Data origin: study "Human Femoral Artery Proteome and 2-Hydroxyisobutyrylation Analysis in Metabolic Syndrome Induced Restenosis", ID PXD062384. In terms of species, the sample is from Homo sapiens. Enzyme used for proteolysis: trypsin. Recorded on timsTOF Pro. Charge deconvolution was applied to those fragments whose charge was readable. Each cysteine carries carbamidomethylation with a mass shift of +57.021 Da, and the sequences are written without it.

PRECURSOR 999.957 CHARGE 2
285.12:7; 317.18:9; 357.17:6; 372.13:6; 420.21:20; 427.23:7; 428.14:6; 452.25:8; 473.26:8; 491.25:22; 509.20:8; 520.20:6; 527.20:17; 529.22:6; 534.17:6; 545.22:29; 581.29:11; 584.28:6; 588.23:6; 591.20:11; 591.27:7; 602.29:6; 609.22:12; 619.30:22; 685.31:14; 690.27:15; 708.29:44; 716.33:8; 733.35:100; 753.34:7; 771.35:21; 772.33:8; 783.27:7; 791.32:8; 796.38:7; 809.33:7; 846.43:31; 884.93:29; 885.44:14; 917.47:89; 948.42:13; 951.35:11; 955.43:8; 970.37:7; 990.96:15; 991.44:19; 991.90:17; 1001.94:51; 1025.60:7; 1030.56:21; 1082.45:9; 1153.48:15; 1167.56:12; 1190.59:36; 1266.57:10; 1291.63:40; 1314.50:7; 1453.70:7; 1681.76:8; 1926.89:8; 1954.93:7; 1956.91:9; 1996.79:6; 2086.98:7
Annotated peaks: y4 at 420.21; y5 at 491.25; b6-H2O at 527.20; b6 at 545.22; y6 at 619.30; b7-H2O at 690.27; b7 at 708.29; y7-NH3 at 716.33; y7 at 733.35; b8-H2O at 791.32; b8 at 809.33; y8 at 846.43; y9 at 917.47; b9-H2O at 951.35; prec-H2O^2+ at 990.96; prec-NH3^2+ at 991.44; y10 at 1030.56; b10 at 1082.45; b11 at 1153.48; y11 at 1190.59; b12 at 1266.57; y12 at 1291.63
Possible identities:
* VSDGGEYTCIAINQAGESK: 99%
Modified residues: only the fixed ones
Monoisotopic mass: 1997.9000 Da
Share of listed intensity explained: 58%
Protein: Hemicentin-1 (HMCN1, Q96RW7)
Residues: 3027-3045
Organism: Homo sapiens
Precursor neutral mass: 1997.899 Da
Residues the ladder does not order: V1-E6, G16-K19